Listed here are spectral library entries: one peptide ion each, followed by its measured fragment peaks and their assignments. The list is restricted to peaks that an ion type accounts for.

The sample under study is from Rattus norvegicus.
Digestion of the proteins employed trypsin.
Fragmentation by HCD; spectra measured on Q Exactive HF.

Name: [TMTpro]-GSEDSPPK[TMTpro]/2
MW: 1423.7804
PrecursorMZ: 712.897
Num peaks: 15
305.2140 61 intact tag
362.2355 19 b_1
421.2722 6 a_2
449.2673 13 b_2
451.3196 65 y_1
548.3721 60 y_2
550.3148 7 a_3
578.3107 17 b_3
645.4250 91 y_3
693.3369 100 b_4
732.4565 32 y_4
752.3748 16 a_5
762.3565 12 b_5-H2O
780.3696 39 b_5
877.4188 8 b_6
Probability correct: 99%

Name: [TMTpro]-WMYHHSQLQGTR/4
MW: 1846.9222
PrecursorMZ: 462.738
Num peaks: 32
136.0757 61 imm Y
158.0925 44 y_1-NH3
159.0764 9 internal-GT
159.0918 21 imm W
175.1190 100 y_1
207.0876 11 internal-HS-H2O
216.0980 8 internal-SQ
225.0978 22 internal-HS
259.1401 9 y_2-NH3
275.1249 22 internal-HH
276.1663 12 y_2
301.1293 27 internal-YH
305.2141 63 intact tag
316.1616 8 y_3-NH3
333.1878 85 y_3
353.1565 9 internal-HSQ
438.1882 8 internal-YHH
443.2361 13 y_4-H2O
444.2201 54 y_4-NH3
491.2936 72 b_1
530.2612 9 b_5^2
564.7719 16 b_6-H2O^2
573.7763 14 b_6^2
574.3314 15 y_5
622.3342 43 b_2
685.3624 9 y_6-NH3
757.4036 11 a_3
785.3975 52 b_3
789.4216 16 y_7
894.4614 20 a_4
922.4567 40 b_4
926.4806 14 y_8
Probability correct: 99%

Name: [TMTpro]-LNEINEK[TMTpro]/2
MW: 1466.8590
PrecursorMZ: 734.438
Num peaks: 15
305.2140 80 intact tag
390.3031 24 a_1
418.2982 44 b_1
451.3195 100 y_1
532.3414 21 b_2
562.3515 12 y_2-H2O
580.3623 54 y_2
633.3884 16 a_3
661.3838 45 b_3
694.4047 21 y_3
746.4728 8 a_4
774.4619 16 b_4
807.4891 10 y_4
888.5128 17 b_5
1017.5538 14 b_6
Probability correct: 99%

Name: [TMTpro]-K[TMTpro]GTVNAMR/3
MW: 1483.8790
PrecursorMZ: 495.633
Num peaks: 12
158.0924 26 y_1-NH3
175.1189 100 y_1
305.2138 32 intact tag
306.1588 6 y_2
377.1954 7 y_3
448.2944 10 b_3^2
474.2111 9 y_4-NH3
491.2365 7 y_4
497.8284 6 b_4^2
554.8516 18 b_5^2
590.3063 6 y_5
748.3770 11 y_7
Probability correct: 99%

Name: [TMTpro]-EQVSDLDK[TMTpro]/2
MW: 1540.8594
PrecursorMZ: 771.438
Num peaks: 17
305.2142 88 intact tag
406.2618 24 a_1
434.2569 81 b_1
451.3198 100 y_1
534.3209 18 a_2
562.3156 89 b_2
566.3462 20 y_2
633.3886 22 a_3
661.3846 23 b_3
679.4308 40 y_3
748.4160 10 b_4
794.4583 9 y_4
863.4428 50 b_5
881.4902 24 y_5
976.5267 9 b_6
980.5569 8 y_6
1091.5490 21 b_7
Probability correct: 99%